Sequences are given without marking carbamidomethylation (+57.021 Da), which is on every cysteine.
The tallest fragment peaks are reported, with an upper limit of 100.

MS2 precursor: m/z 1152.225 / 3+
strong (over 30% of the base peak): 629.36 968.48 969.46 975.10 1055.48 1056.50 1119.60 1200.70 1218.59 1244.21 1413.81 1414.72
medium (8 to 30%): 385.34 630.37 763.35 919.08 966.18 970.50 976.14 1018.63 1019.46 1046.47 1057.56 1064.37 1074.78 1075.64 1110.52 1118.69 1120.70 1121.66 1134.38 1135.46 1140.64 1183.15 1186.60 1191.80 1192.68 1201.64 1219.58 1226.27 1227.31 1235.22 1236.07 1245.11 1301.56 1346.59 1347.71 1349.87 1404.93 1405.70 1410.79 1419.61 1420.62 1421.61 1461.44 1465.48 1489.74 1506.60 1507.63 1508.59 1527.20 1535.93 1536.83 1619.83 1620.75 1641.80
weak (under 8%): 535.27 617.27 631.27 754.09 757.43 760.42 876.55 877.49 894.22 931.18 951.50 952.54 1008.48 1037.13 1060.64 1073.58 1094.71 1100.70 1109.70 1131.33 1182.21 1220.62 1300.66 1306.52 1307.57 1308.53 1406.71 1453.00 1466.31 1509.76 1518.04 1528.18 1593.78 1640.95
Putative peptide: LVHGGAPQSGDTWLSSGGQLCQYSPNQPFPLR
Certainty: near certain
Other candidates: nothing close
Formula: C152H228N44O47S
Bonds covered: 15 of 31
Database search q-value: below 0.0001
Order not shown by the fragments: L1-A6, P7-Q8, S9-W13, G17-Q19, P25-N26, P28-F29, P30-L31
Ions assigned:
m/z 1055.48: y9
m/z 968.48: y8
m/z 1244.21: b24²⁺
m/z 629.36: y5
m/z 969.46: y8 13C
m/z 1056.50: y9 13C
m/z 1200.70: b23²⁺
m/z 1413.81: b27²⁺
m/z 975.10: b20²⁺ or y17²⁺
m/z 1218.59: y10
m/z 1535.93: b29²⁺
m/z 1018.63: y18²⁺
m/z 1506.60: y12
m/z 1235.22: b24-H2O²⁺
m/z 1419.61: b14
m/z 1420.62: b14 13C
m/z 1507.63: y12 13C
m/z 1219.58: y10 13C
m/z 630.37: y5 13C
m/z 1346.59: y11
m/z 1347.71: y11 13C
m/z 1349.87: b26²⁺
m/z 1619.83: y13
m/z 1620.75: y13 13C
m/z 1306.52: b13
m/z 535.27: b6
m/z 757.43: y6
m/z 951.50: y8-NH3
m/z 1307.57: b13 13C
m/z 1593.78: b16
m/z 760.42: b8
m/z 952.54: y8-NH3 13C
m/z 1640.95: b31²⁺

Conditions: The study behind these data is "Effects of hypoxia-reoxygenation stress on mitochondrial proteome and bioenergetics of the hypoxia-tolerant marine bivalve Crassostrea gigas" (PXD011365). Material from Magallana gigas was analysed. Protease for the digest: trypsin. Fragment masses are of low resolution, good to about 0.5 m/z.